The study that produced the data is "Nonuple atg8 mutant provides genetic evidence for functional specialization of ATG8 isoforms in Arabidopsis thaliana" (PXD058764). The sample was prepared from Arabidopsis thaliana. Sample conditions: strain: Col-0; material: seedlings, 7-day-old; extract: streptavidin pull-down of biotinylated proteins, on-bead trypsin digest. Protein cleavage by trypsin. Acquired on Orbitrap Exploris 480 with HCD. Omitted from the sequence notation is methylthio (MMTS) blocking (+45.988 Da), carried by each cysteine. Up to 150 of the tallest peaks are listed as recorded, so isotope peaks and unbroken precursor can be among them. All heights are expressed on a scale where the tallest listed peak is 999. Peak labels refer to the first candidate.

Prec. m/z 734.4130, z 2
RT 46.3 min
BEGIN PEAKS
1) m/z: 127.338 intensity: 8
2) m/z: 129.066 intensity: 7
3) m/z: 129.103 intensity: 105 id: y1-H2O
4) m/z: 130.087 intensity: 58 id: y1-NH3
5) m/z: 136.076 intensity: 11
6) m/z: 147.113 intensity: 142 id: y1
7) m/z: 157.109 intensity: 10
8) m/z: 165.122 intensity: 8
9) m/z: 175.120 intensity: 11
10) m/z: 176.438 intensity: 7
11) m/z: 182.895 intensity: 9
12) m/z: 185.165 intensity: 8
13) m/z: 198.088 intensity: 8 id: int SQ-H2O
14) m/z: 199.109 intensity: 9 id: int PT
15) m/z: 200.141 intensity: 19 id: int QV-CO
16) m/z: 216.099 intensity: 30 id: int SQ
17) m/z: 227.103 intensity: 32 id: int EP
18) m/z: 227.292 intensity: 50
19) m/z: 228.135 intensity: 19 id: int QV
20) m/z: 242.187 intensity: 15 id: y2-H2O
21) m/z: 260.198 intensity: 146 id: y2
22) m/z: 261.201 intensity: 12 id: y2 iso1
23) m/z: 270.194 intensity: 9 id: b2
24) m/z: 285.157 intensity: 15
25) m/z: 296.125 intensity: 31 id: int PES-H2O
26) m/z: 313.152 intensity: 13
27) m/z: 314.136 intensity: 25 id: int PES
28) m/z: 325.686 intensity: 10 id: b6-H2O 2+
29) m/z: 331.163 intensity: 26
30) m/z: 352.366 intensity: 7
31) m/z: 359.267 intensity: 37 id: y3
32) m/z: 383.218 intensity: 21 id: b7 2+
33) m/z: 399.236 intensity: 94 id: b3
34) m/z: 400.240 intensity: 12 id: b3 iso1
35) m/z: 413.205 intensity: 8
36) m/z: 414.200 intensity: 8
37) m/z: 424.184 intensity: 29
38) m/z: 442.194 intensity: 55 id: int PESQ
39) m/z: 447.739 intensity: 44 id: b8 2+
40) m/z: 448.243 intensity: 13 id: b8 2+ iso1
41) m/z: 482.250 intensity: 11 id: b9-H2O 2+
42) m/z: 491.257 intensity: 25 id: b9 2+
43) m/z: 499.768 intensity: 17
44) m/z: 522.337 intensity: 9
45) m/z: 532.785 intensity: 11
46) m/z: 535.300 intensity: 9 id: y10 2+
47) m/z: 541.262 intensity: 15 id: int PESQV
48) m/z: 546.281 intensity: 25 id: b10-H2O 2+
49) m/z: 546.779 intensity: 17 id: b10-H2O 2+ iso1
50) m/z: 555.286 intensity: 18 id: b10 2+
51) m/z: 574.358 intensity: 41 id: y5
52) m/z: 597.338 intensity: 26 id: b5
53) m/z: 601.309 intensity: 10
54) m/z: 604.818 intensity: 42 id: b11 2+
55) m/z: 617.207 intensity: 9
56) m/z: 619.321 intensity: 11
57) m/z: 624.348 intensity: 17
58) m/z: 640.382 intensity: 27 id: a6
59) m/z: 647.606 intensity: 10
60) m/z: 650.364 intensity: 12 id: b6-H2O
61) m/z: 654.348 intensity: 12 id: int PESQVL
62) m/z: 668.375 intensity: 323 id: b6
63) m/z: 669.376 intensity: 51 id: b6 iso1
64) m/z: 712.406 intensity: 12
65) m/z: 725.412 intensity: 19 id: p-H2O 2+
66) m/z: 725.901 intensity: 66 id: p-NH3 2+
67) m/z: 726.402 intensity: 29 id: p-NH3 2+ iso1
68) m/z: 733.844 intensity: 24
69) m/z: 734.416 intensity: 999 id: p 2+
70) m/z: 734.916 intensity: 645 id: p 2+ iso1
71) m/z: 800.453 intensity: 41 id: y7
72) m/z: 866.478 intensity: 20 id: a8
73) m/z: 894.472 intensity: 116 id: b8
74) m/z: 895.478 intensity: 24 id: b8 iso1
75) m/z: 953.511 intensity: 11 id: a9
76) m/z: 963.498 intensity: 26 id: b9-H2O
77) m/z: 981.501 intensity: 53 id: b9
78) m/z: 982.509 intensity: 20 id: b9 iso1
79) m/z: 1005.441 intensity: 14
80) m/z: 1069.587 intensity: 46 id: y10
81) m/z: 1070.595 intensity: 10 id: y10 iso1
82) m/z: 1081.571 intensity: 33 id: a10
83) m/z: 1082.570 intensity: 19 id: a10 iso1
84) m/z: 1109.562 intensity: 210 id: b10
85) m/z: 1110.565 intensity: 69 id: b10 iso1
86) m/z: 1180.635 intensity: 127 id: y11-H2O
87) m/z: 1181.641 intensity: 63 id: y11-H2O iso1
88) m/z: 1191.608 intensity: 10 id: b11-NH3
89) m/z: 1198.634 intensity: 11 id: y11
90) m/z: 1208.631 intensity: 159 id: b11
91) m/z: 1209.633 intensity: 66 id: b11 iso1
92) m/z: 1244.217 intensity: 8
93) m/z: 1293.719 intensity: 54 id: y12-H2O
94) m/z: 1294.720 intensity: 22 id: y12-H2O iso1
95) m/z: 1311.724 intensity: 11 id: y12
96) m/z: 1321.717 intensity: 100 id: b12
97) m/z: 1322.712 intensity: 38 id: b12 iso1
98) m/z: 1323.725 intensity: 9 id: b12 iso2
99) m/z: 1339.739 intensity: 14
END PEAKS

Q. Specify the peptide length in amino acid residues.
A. 13 residues long.

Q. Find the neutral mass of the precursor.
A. It comes to 1466.811 Da, via (m/z − 1.00728) × 2.

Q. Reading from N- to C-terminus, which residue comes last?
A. It is lysine (K).

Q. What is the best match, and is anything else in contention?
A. {"RIEPTAPESQVLK": "99%"}

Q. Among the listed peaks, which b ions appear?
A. b2, b3, b5, b6, b7, b8, b9, b10, b11 and b12.

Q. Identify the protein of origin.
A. Protease Do-like 9 (DEGP9, Q9FL12), residues 362 to 374 (other genes whose proteins hold it: 1).